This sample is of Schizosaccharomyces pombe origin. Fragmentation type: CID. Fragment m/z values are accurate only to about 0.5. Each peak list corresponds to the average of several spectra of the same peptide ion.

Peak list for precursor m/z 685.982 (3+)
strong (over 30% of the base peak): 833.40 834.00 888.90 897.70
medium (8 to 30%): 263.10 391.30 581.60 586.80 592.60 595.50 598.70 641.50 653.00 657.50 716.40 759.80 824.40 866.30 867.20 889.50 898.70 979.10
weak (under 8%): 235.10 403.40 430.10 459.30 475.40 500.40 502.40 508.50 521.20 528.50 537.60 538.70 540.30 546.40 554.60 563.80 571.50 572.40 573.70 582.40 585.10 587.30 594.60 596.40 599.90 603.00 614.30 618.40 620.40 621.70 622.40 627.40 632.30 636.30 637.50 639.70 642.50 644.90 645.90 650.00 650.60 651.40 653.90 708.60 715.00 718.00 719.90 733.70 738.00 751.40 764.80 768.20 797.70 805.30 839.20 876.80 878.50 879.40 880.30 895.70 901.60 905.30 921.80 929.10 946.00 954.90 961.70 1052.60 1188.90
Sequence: VYQFSLEHSVDEDC(+57.02)VTK, 0.99
Intensity explained: 42% | Cleavages seen: 7 of 16
Assignments: 866.30 = y7 | 595.50 = y10^2 | 716.40 = y12^2 | 759.80 = y13^2 | 833.40 = y14^2 | 897.70 = y15^2 | 598.70 = y15^3 | 979.10 = y16^2 | 263.10 = b2 | 391.30 = b3 | 824.40 = y14-H2O^2 | 235.10 = a2 | 653.00 = y16^3 or b11^2 | 867.20 = y7 iso1